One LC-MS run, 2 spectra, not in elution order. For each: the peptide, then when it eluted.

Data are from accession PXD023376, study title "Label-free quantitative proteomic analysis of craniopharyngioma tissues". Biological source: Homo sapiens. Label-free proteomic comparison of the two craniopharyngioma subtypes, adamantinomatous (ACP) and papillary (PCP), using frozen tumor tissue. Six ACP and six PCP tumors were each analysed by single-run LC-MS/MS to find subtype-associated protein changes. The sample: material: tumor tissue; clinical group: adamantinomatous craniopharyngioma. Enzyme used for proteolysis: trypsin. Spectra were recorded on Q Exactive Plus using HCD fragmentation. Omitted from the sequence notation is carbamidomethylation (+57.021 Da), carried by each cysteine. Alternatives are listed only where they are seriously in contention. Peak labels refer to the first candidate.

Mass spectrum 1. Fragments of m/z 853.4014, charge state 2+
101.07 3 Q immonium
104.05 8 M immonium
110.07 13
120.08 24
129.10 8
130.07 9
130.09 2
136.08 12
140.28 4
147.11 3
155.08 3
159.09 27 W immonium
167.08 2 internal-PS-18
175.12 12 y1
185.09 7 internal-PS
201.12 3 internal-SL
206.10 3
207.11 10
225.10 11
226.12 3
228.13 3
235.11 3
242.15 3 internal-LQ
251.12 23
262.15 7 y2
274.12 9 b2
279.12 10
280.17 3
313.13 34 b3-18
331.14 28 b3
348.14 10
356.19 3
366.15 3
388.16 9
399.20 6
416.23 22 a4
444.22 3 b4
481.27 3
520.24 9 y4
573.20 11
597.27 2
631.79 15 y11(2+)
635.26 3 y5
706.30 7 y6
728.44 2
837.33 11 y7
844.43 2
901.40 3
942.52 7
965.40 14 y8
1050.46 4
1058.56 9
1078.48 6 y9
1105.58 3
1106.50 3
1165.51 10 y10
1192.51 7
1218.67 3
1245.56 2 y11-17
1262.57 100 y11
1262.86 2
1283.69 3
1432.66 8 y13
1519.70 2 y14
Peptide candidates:
* WSGLPSLQMADEESR (0.99)
tR = 123.8 min

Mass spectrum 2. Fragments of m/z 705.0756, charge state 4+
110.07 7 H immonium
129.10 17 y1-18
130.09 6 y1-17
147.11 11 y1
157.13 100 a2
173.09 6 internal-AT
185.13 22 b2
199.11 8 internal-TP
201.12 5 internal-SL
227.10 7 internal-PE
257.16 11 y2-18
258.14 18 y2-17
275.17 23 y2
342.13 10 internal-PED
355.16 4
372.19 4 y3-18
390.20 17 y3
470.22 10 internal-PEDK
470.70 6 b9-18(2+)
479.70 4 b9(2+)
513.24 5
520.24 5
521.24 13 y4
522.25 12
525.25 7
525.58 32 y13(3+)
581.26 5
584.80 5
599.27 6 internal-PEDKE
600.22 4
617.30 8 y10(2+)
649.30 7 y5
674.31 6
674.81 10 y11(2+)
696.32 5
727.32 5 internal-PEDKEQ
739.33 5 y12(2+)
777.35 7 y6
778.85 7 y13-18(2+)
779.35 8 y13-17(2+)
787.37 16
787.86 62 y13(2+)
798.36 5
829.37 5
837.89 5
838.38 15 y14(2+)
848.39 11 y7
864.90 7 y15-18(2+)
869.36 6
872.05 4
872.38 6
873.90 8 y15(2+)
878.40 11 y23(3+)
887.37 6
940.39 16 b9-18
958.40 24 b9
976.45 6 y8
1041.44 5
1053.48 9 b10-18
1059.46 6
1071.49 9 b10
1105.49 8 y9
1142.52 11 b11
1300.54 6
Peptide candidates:
* AINSCHTSSLATPEDKEQAQQMN[+0.9840]QK (0.99)
tR = 27.6 min